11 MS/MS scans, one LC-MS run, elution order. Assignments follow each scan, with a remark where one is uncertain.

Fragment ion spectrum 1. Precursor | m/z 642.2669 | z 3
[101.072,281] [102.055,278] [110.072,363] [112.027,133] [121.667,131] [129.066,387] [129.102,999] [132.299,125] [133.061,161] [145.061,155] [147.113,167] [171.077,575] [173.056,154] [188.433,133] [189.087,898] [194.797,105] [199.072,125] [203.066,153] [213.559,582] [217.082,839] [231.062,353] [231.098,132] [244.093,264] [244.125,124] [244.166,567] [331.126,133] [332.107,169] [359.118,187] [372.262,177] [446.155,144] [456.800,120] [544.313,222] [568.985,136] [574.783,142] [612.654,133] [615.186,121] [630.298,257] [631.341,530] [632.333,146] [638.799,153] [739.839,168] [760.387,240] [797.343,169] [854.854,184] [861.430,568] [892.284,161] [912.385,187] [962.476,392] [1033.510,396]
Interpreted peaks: 147.113 is y1 +K, 244.166 is y2 +P, 372.262 is y3 +K, 544.313 is y5 +GD, 631.341 is y6 +S, 760.387 is y7 +E, 861.430 is y8 +T, 962.476 is y9 +T, 1033.510 is y10 +A, 574.783 is y11(2+) +D, 638.799 is y12(2+) +Q, 739.839 is y14(2+) +SD, 797.343 is y15(2+) +D, 854.854 is y16(2+) +D, 912.385 is y17(2+) +D, 217.082 is b2 +TD, 332.107 is b3 +D, 892.284 is b8, 129.102 is y1-H2O, 630.298 is y12-NH3(2+), 199.072 is b2-H2O, 189.087 is a2, 145.061 is SG internal, 173.056 is GD internal, 203.066 is DS internal, 231.062 is DD internal, 231.098 is TE internal, 244.093 is DQ internal, 331.126 is SDQ internal, 359.118 is DQD internal, 446.155 is DSDQ internal, 101.072 is imm(Q), 102.055 is imm(E)
Potential peptides: {"TDDDSDQDATTESGDKPK": "firm"}
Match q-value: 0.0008
Organism: Saccharomyces cerevisiae
Precursor neutral mass: 1923.779 Da

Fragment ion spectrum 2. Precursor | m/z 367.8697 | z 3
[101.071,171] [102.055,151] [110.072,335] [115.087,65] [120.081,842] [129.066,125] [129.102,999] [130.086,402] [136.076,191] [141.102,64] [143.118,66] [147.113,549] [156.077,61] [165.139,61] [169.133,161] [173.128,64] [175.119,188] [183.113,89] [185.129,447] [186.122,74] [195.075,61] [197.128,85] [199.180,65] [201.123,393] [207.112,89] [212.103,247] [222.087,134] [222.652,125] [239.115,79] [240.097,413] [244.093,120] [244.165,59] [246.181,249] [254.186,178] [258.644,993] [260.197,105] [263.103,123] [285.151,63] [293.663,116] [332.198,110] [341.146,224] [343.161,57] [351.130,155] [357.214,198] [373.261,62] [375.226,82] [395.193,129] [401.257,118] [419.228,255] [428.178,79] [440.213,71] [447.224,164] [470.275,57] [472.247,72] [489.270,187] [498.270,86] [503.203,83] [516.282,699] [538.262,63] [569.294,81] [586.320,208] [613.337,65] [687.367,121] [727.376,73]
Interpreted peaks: 147.113 is y1 +K, 246.181 is y2 +V, 375.226 is y3 +E, 489.270 is y4 +N, 285.151 is b2 +(+57.02)-LN, 613.337 is b5 +NIT, 727.376 is b6 +N, 129.102 is y1-H2O, 130.086 is y1-NH3, 357.214 is y3-H2O, 472.247 is y4-NH3, 143.118 is a1, 102.055 is imm(E)
Potential peptides: {"(+57.02)-LNNITNEVK": "fair"}
Precursor neutral mass: 1100.587 Da

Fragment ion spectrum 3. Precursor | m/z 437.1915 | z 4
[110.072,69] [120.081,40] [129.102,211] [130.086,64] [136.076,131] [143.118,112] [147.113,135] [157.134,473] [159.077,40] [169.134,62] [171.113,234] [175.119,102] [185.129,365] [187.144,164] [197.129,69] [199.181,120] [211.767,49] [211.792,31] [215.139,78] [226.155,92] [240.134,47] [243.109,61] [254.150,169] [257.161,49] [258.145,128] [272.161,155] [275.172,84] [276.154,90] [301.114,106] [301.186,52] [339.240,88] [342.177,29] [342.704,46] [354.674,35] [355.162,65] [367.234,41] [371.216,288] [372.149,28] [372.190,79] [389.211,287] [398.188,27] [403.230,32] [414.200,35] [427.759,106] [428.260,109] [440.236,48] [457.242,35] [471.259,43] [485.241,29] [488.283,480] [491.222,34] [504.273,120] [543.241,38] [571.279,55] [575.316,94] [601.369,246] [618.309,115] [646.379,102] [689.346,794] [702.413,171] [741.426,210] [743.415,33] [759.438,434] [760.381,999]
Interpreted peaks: 175.119 is y1 +R, 440.236 is y4 +GHA, 571.279 is y5 +M, 354.674 is y6(2+) +H, 398.188 is y7(2+) +S, 491.222 is y9(2+) +DA, 110.072 is imm(H), 136.076 is imm(Y)
Potential peptides: {"SC(+57.02)GPTVYDASHMGHAR": "fair"}
Precursor neutral mass: 1744.737 Da

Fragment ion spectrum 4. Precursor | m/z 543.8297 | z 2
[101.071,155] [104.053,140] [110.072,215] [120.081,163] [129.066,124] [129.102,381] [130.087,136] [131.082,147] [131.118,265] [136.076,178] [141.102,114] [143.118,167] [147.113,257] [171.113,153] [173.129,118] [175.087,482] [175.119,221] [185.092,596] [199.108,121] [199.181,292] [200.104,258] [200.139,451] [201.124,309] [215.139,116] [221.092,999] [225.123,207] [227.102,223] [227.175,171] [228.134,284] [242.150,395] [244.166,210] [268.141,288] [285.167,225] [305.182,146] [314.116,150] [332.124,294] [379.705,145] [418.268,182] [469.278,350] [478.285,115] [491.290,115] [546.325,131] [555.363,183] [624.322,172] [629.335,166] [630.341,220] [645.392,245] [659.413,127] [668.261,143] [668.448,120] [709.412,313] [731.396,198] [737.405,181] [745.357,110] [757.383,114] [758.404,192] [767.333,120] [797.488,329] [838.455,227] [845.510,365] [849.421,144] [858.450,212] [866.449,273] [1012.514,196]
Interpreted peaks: 147.113 is y1 +K, 418.268 is y4 +VAT, 546.325 is y5 +Q, 645.392 is y6 +V, 845.510 is y8 +TV, 242.150 is b2 +IQ, 129.102 is y1-H2O, 130.087 is y1-NH3, 478.285 is y9-H2O(2+), 225.123 is b2-NH3, 101.071 is imm(Q)
Potential peptides: {"IQTVVQVATK": "good"}
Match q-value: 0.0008
Organism: Saccharomyces cerevisiae
Precursor neutral mass: 1085.645 Da

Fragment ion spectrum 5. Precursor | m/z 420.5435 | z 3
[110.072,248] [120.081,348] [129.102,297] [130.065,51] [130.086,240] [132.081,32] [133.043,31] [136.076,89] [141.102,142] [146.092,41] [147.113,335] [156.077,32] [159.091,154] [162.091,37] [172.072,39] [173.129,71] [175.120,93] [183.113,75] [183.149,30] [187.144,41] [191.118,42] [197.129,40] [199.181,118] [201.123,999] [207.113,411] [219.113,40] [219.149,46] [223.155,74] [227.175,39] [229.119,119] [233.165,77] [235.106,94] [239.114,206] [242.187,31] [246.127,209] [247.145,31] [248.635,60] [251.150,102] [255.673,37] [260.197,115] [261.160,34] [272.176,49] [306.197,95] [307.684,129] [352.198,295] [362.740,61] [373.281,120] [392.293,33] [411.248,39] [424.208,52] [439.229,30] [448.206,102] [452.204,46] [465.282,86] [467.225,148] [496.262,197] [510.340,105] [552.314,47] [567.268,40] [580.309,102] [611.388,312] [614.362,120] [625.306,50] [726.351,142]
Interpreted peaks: 175.120 is y1 +R, 496.262 is y4 +PHS, 248.635 is y4(2+), 625.306 is y5 +E, 726.351 is y6 +T, 235.106 is b2 +SF, 448.206 is y7-NH3(2+), 207.113 is a2, 110.072 is imm(H), 120.081 is imm(F), 159.091 is imm(W)
Potential peptides: {"SFIWTEPHSR": "fair"}
Precursor neutral mass: 1258.609 Da

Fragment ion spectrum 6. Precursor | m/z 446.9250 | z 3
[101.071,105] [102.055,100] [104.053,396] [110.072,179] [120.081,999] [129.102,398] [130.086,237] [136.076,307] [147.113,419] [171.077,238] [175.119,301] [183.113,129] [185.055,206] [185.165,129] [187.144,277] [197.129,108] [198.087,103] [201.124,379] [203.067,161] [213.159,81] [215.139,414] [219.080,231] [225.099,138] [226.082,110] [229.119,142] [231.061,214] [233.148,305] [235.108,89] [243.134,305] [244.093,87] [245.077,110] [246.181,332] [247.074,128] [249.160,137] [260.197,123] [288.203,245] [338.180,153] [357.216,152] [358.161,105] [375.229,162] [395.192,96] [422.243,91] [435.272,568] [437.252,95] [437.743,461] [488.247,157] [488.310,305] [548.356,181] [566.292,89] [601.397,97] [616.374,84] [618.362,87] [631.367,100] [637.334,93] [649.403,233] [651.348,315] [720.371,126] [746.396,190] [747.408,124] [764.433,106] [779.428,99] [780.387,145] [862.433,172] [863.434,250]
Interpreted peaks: 147.113 is y1 +K, 246.181 is y2 +V, 375.229 is y3 +E, 488.310 is y4 +L, 601.397 is y5 +I, 201.124 is b2 +LS, 338.180 is b3 +H, 437.252 is b4 +V, 566.292 is b5 +E, 637.334 is b6 +A, 129.102 is y1-H2O, 130.086 is y1-NH3, 357.216 is y3-H2O, 183.113 is b2-H2O, 720.371 is b7-H2O, 102.055 is imm(E), 110.072 is imm(H)
Potential peptides: {"LSHVEATILEVK": "firm"}
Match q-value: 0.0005
Organism: Saccharomyces cerevisiae
Precursor neutral mass: 1337.753 Da

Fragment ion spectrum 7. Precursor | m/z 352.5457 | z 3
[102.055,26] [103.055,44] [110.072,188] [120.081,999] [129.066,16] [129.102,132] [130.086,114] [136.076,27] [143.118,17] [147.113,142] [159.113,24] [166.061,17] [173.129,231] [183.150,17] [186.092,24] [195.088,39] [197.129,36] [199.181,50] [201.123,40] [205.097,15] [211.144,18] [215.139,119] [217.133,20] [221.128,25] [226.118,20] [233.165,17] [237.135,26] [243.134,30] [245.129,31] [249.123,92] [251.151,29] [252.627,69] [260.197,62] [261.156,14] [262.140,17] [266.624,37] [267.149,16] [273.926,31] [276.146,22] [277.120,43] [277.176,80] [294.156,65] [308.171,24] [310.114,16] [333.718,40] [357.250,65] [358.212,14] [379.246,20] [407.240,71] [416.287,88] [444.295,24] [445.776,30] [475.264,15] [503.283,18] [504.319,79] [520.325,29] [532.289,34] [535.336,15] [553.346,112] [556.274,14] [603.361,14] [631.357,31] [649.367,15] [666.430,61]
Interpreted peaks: 147.113 is y1 +K, 260.197 is y2 +L, 416.287 is y4 +GV, 553.346 is y5 +H, 277.176 is y5(2+), 666.430 is y6 +I, 333.718 is y6(2+), 277.120 is b2 +FE, 503.283 is b4 +II, 129.102 is y1-H2O, 130.086 is y1-NH3, 445.776 is y8-H2O(2+), 249.123 is a2, 195.088 is HG internal, 215.139 is EI-CO internal, 243.134 is EI internal, 251.151 is IH internal, 294.156 is HGV internal, 308.171 is IHG internal, 407.240 is IHGV internal, 102.055 is imm(E), 110.072 is imm(H), 120.081 is imm(F)
Potential peptides: {"FEIIHGVLK": "firm"}
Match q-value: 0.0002
Organism: Saccharomyces cerevisiae
Precursor neutral mass: 1054.615 Da

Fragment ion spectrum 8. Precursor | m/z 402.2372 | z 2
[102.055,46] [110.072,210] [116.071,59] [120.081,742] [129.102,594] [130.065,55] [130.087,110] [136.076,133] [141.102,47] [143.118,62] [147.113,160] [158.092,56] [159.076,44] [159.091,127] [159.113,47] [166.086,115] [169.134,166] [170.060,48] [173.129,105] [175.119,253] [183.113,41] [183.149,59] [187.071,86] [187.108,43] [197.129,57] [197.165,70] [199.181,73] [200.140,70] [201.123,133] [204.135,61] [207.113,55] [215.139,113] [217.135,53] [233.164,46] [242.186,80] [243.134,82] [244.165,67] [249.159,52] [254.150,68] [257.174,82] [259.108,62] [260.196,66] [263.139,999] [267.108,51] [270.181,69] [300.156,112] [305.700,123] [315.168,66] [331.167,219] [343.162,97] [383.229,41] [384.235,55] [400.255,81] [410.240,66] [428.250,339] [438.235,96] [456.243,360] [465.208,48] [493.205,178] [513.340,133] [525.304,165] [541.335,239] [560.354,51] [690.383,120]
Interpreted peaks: 166.086 is y1 +F, 263.139 is y2 +P, 690.383 is y6, 242.186 is b2 +IK, 428.250 is b4 +GE, 541.335 is b5 +L, 410.240 is b4-H2O, 400.255 is a4, 513.340 is a5, 300.156 is GEL internal, 315.168 is KGE internal, 102.055 is imm(E), 120.081 is imm(F)
Potential peptides: {"IKGELPF": "good"}
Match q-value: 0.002
Organism: Saccharomyces cerevisiae
Precursor neutral mass: 802.460 Da

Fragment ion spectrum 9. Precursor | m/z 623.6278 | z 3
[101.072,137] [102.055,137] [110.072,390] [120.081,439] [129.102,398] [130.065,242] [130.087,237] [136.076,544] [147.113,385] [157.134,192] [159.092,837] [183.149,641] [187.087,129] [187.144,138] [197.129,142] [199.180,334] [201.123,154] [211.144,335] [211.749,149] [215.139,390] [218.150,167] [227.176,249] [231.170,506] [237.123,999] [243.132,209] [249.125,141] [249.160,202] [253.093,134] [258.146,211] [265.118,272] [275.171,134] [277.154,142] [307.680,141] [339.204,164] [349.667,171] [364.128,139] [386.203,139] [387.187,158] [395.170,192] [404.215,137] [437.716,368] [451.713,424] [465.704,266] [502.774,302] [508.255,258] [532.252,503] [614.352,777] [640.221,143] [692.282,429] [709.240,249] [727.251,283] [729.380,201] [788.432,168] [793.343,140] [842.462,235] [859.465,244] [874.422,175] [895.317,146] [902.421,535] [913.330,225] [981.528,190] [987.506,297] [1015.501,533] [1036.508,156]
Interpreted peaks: 147.113 is y1 +K, 404.215 is y3 +QE, 614.352 is y5 +PI, 307.680 is y5(2+), 729.380 is y6 +D, 842.462 is y7 +L, 253.093 is b2 +HD, 640.221 is b5 +EEE, 727.251 is b6 +S, 364.128 is b6(2+), 913.330 is b7 +W, 129.102 is y1-H2O, 130.087 is y1-NH3, 258.146 is y2-H2O, 386.203 is y3-H2O, 387.187 is y3-NH3, 709.240 is b6-H2O, 895.317 is b7-H2O, 339.204 is PIQ internal, 101.072 is imm(Q), 102.055 is imm(E), 110.072 is imm(H), 159.092 is imm(W)
Potential peptides: {"HDEEESWILDPIQEK with an M+1 precursor": "firm"}
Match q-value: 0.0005
Organism: Saccharomyces cerevisiae
Precursor neutral mass: 1867.862 Da (M+1 peak)

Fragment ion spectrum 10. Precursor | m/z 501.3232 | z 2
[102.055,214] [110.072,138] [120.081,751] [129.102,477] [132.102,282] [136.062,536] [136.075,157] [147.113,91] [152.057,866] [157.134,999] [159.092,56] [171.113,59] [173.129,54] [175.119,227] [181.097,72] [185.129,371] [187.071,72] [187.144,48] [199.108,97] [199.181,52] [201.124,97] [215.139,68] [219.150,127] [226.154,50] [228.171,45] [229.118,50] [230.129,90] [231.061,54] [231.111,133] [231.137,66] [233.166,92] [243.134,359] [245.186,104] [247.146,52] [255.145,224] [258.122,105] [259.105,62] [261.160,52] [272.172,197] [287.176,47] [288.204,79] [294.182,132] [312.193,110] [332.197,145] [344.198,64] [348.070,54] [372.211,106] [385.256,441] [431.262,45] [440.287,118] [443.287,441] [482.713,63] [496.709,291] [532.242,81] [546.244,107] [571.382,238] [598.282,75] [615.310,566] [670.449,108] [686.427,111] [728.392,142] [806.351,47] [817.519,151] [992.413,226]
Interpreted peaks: 132.102 is y1 +L, 245.186 is y2 +L, 443.287 is y4 +PT, 571.382 is y5 +K, 670.449 is y6 +V, 817.519 is y7 +F, 185.129 is b2 +AL, 332.197 is b3 +F, 431.262 is b4 +V, 157.134 is a2, 294.182 is PTL-H2O internal, 312.193 is PTL internal, 440.287 is KPTL internal, 120.081 is imm(F)
Potential peptides: {"ALFVKPTLL": "firm"}
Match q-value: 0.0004
Organism: Saccharomyces cerevisiae
Precursor neutral mass: 1000.632 Da

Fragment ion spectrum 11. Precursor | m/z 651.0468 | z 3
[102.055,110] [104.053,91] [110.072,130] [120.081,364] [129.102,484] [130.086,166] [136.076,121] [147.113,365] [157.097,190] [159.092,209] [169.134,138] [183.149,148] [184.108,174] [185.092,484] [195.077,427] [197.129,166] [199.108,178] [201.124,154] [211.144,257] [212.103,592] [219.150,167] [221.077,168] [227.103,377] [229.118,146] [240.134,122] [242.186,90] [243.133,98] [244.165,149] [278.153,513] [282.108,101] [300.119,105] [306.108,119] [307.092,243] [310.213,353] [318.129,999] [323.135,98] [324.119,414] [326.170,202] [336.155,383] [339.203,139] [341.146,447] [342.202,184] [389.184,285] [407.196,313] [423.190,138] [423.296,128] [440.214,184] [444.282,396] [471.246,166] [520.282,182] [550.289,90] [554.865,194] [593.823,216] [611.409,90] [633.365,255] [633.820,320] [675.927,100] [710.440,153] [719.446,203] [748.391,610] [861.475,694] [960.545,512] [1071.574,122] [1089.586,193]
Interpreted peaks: 221.077 is y2 +SD, 318.129 is y3 +P, 211.144 is b2 +LP, 310.213 is b3 +V, 423.296 is b4 +I, 554.865 is b10(2+), 611.409 is b11(2+) +L, 675.927 is b12(2+) +E, 719.446 is b13(2+) +S, 300.119 is y3-H2O, 710.440 is b13-H2O(2+), 183.149 is a2, 102.055 is imm(E), 110.072 is imm(H)
Potential peptides: {"LPVIKPLPLHLESPVPSD": "firm"}
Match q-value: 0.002
Organism: Saccharomyces cerevisiae
Precursor neutral mass: 1950.119 Da

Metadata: Organism: Saccharomyces cerevisiae. The study asks how glucose availability, via the Ras-cAMP-PKA pathway, regulates histone H3K4 trimethylation through phosphorylation of the demethylase Jhd2 by the PKA subunit Tpk2. Affinity purification-mass spectrometry of tagged Jhd2 and Tpk2 from yeast was used to find interacting proteins and to map Jhd2 phosphorylation sites (S321, S340). Yeast grown in YPD to OD600 1.0; bead-beater lysis; anti-FLAG or IgG bead pull-down of tagged bait; on-bead reduction, alkylation, trypsin digestion; C18 desalting; nanoLC (PepMap C18, 70 min gradient) on Q Exactive HF, DDA; Proteome Discoverer search with phosphosites. Sample details: material: affinity-purified protein complexes from cell lysate; medium: YPD rich medium; time: grown to OD600 1.0; extract: anti-FLAG or IgG bead affinity purification, on-bead trypsin digest. Digested with trypsin. The instrument in this experiment was Q Exactive HF; ions were fragmented by HCD.